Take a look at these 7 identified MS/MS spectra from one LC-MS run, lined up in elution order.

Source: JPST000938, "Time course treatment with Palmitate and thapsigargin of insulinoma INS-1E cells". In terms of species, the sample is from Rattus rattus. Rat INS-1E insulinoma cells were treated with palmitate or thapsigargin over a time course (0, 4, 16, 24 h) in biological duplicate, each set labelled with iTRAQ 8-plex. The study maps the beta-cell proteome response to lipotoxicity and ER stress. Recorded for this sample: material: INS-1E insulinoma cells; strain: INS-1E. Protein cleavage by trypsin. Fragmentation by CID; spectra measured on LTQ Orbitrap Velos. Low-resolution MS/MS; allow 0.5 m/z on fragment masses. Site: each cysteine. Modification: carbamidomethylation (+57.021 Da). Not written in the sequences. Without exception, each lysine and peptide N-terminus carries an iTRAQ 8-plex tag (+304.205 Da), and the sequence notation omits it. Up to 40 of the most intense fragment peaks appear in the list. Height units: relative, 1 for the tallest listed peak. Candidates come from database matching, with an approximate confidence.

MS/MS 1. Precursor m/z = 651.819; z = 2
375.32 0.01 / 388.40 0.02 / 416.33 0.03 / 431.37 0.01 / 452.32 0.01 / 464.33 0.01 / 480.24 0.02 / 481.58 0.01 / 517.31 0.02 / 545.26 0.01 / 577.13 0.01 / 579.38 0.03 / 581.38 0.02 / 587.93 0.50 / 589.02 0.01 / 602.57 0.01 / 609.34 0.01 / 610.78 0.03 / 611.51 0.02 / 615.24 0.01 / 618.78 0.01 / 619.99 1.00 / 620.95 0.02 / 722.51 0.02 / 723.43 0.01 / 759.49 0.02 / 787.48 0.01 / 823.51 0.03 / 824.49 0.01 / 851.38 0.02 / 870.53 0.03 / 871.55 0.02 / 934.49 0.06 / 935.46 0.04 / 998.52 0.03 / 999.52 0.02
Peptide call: M(+15.99)ELEAM(+15.99)SR, 0.90
Molecular formula: C45[13C]7H91N14[15N]O19S2 | Calculated mass: 1301.6262 Da | Cleavages seen: 2 of 7
Peaks accounted for: y4 at 480.24 | y7 at 851.38 | b4 at 823.51 | b4+i at 824.49

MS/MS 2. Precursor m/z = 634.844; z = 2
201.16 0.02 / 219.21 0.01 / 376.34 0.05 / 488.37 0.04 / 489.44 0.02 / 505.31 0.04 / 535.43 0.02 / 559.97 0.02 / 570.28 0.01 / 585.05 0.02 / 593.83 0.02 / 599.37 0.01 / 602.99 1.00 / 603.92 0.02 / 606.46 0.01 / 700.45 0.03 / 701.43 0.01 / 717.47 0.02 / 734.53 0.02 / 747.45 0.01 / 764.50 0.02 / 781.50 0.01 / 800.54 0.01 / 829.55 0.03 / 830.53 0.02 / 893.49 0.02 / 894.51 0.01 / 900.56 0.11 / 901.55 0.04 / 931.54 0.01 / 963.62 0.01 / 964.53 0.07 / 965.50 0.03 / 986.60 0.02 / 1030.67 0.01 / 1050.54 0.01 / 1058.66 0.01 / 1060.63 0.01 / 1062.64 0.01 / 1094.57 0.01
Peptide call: AEM(+15.99)ETLVR, 0.90
Molecular formula: C46[13C]7H93N14[15N]O18S | Calculated mass: 1267.6749 Da | Cleavages seen: 3 of 7
Peaks accounted for: y4 at 488.37 | y7 at 893.49 | b1 at 376.34 | b2 at 505.31 | y4+i at 489.44 | y7+i at 894.51

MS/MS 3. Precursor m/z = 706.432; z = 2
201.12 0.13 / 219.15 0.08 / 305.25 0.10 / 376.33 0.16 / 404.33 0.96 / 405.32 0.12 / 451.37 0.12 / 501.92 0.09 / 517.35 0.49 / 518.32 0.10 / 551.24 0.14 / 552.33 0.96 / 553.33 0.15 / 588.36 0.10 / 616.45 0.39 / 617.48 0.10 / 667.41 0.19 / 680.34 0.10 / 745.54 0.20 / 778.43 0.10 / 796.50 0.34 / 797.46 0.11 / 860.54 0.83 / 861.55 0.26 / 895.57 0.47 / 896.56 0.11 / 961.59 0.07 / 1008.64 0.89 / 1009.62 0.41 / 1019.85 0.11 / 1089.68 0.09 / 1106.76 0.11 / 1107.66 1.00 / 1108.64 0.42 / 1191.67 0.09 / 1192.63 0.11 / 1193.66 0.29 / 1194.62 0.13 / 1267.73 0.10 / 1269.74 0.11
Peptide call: VLVEDTK, 0.99
Molecular formula: C49[13C]14H110N14[15N]2O19 | Calculated mass: 1410.8544 Da | Cleavages seen: 6 of 6
Peaks accounted for: y1 at 451.37 | y2 at 552.33 | y3 at 667.41 | y4 at 796.50 | y5 at 895.57 | y6 at 1008.64 | b1 at 404.33 | b2 at 517.35 | b3 at 616.45 | b4 at 745.54 | b5 at 860.54 | b6 at 961.59 | y4-H2O at 778.43 | a1 at 376.33 | a3 at 588.36 | b1+i at 405.32 | b2+i at 518.32 | y2+i at 553.33 | b3+i at 617.48 | y4+i at 797.46 | b5+i at 861.55 | y5+i at 896.56 | y6+i at 1009.62

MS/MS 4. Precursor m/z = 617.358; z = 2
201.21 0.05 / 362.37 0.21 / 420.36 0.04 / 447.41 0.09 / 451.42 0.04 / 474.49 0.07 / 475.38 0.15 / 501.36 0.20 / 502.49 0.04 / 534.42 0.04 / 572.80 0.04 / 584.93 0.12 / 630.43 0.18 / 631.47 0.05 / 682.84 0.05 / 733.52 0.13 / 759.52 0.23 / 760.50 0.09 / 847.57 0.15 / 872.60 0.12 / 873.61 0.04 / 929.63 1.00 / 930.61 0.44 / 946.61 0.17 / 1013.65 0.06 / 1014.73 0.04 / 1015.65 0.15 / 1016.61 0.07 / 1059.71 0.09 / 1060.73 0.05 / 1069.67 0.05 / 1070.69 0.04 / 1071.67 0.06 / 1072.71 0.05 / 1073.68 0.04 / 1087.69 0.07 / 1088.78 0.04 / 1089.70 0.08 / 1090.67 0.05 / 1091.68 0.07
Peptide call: GIEENVLR, 0.99
Molecular formula: C46[13C]7H92N15[15N]O17 | Calculated mass: 1232.7032 Da | Cleavages seen: 7 of 7
Peaks accounted for: y4 at 501.36 | y5 at 630.43 | y6 at 759.52 | y7 at 872.60 | b1 at 362.37 | b2 at 475.38 | b4 at 733.52 | b5 at 847.57 | b6 at 946.61 | b7 at 1059.71 | b6-NH3 at 929.63 | a2 at 447.41 | y4+i at 502.49 | y5+i at 631.47 | y6+i at 760.50 | y7+i at 873.61 | b6-NH3+i at 930.61 | b7+i at 1060.73

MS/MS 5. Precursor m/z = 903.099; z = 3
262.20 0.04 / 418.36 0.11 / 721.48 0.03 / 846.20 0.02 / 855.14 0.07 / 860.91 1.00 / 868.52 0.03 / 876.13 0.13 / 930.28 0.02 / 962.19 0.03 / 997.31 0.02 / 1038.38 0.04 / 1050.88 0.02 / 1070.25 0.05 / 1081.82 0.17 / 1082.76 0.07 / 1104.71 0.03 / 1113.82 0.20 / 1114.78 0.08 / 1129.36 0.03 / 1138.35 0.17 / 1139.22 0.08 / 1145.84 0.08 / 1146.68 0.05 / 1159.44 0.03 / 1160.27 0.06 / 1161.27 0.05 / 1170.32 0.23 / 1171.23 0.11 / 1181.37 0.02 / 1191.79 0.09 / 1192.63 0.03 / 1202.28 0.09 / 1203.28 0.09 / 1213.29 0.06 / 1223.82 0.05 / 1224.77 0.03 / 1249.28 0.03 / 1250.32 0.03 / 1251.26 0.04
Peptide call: LSSEM(+15.99)NTSTVNSAREELM(+15.99)ESR, 0.90
Molecular formula: C100[13C]7H183N32[15N]O44S2 | Calculated mass: 2706.2743 Da | Cleavages seen: 6 of 20
Peaks accounted for: y2 at 262.20 | y20^2 at 1145.84 | b1 at 418.36 | b4 at 721.48 | b5 at 868.52 | b8 at 1170.32 | b18^2 at 1159.44 | b8+i at 1171.23

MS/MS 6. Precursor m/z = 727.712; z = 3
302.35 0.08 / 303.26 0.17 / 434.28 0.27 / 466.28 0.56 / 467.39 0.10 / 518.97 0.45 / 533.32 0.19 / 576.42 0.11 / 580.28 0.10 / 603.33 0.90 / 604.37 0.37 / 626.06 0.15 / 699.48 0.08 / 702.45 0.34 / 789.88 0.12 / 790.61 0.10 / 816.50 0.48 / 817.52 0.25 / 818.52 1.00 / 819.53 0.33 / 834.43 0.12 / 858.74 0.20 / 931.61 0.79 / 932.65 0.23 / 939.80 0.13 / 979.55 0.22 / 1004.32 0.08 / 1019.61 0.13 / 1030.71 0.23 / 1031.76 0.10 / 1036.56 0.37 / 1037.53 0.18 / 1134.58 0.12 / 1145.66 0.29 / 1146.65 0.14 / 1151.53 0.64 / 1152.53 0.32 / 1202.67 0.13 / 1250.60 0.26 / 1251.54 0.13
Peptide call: EVADVLVDGYNVHYGAR, 0.99
Molecular formula: C90[13C]7H149N26[15N]O30 | Calculated mass: 2180.1169 Da | Cleavages seen: 13 of 16
Peaks accounted for: y3 at 303.26 | y4 at 466.28 | y5 at 603.33 | y5^2 at 302.35 | y6 at 702.45 | y7 at 816.50 | y8 at 979.55 | y9 at 1036.56 | y9^2 at 518.97 | y10 at 1151.53 | y11 at 1250.60 | y11^2 at 626.06 | b1 at 434.28 | b2 at 533.32 | b5 at 818.52 | b6 at 931.61 | b7 at 1030.71 | b8 at 1145.66 | b9 at 1202.67 | b13^2 at 858.74 | b16^2 at 1004.32 | y10-NH3 at 1134.58 | a3 or y10^2 at 576.42 | b12^2 or y14^2 at 789.88 | y4+i at 467.39 | y7+i at 817.52 | b5+i at 819.53 | b6+i at 932.65 | b7+i at 1031.76 | y9+i at 1037.53 | b8+i at 1146.65 | y10+i at 1152.53 | y11+i at 1251.54

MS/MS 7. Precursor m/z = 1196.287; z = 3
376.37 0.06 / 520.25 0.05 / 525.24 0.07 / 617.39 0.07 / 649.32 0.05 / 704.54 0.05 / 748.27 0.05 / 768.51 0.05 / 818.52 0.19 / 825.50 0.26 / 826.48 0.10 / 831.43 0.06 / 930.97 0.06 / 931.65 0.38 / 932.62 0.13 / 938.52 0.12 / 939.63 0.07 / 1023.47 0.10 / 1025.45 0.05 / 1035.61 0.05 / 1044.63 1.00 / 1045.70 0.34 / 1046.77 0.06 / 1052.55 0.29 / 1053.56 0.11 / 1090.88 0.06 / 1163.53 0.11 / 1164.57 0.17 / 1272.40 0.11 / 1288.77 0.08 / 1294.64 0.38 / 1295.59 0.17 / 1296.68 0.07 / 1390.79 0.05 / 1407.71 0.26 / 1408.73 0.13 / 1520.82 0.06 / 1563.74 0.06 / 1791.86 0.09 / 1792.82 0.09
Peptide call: ALQSNILPFCDEVM(+15.99)QLLLENLGNENVHR, 0.90
Molecular formula: C148[13C]7H252N43[15N]O49S2 | Calculated mass: 3585.8226 Da | Cleavages seen: 16 of 27
Peaks accounted for: y4 at 525.24 | y6 at 768.51 | y7 at 825.50 | y8 at 938.52 | y9 at 1052.55 | y11 at 1294.64 | y12 at 1407.71 | y13 at 1520.82 | y21^2 at 1272.40 | b1 at 376.37 | b3 at 617.39 | b5 at 818.52 | b6 at 931.65 | b7 at 1044.63 | b9 at 1288.77 | b11 at 1563.74 | b13 at 1791.86 | b16^2 at 1090.88 | y9-NH3 at 1035.61 | y10-H2O at 1163.53 | y10-NH3 at 1164.57 | y12-NH3 at 1390.79 | y7+i at 826.48 | b6+i at 932.62 | y8+i at 939.63 | b7+i at 1045.70 | y9+i at 1053.56 | y11+i at 1295.59 | y12+i at 1408.73 | b13+i at 1792.82